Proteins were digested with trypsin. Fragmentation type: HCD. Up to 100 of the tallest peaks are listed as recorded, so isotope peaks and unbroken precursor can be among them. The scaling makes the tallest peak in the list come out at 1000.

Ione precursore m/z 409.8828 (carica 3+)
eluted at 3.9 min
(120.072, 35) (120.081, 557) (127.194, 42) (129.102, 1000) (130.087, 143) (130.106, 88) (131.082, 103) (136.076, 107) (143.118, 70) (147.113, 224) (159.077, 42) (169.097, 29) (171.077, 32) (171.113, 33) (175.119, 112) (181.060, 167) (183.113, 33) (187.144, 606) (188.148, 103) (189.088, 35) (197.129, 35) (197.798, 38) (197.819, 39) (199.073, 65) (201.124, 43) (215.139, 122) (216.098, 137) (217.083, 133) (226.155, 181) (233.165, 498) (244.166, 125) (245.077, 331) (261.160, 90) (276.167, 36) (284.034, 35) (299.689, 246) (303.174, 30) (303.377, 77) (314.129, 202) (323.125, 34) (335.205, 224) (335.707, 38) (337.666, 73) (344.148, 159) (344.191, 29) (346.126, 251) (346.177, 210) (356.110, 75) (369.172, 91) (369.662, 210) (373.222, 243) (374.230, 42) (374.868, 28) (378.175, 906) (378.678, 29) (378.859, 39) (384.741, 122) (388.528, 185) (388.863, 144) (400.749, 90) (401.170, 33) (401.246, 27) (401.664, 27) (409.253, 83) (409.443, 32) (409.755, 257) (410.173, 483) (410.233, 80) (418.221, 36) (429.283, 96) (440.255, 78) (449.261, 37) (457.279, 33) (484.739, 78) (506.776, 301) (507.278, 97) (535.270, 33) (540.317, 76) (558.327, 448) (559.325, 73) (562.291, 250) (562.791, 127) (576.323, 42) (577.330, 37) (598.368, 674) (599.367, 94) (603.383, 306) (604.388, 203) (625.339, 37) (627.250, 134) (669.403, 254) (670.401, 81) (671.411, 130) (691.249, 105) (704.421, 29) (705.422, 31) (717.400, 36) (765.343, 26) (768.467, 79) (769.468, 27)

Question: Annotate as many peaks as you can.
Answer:
* 175.119 = y1
* 199.073 = b2-17
* 216.098 = b2
* 276.167 = y2
* 299.689 = y5^2
* 335.205 = y6^2
* 335.707 = y6^2 13C
* 344.148 = internal DEV
* 373.222 = y3
* 384.741 = y7^2
* 440.255 = y8-18^2
* 449.261 = y8^2
* 506.776 = y9^2
* 507.278 = y9^2 13C
* 562.291 = y10-17^2
* 562.791 = y10-17^2 13C
* 598.368 = y5
* 599.367 = y5 13C
* 669.403 = y6
* 670.401 = y6 13C
* 768.467 = y7
* 769.468 = y7 13C

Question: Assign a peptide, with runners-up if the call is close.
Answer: SQDEVAPKPTR
Confidence: almost certain
Not ruled out: none close

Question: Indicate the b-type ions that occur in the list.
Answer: b2.

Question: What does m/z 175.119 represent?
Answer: That's y1 at m/z 175.119, in other words the last residue (R), charge 1+.